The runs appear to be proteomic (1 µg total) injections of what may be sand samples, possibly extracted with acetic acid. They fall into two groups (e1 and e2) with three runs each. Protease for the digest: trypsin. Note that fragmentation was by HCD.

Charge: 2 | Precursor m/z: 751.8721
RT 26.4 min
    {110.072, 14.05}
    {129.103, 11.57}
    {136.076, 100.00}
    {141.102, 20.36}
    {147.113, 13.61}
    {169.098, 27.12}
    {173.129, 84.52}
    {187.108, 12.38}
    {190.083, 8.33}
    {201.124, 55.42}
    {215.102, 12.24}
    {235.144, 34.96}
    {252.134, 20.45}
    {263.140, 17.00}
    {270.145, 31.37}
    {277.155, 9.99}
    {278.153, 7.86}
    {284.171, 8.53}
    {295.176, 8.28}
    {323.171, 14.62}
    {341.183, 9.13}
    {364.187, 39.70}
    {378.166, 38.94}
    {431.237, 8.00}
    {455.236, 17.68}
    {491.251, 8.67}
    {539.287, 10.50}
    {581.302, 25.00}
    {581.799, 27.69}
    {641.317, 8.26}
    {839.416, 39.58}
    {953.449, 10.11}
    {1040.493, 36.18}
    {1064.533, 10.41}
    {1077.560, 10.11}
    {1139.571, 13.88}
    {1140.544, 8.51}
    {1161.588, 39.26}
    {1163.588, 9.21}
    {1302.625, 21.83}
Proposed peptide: TVYVSNPTWGNHK (confidence 0.99)
Mass error: -1.2 ppm
Intensity explained: 60%
Backbone bonds with an ion: 8 of 12
Matched peaks:
136.076  Y immonium
173.129  a2
201.124  b2
364.187  b3
839.416  y7
1040.493  y9
235.144  int VY-CO
169.098  int VS-H2O
1302.625  y11
455.236  y4
263.140  int VY
110.072  H immonium
147.113  y1
187.108  int VS
129.103  y1-H2O
284.171  y2
641.317  y5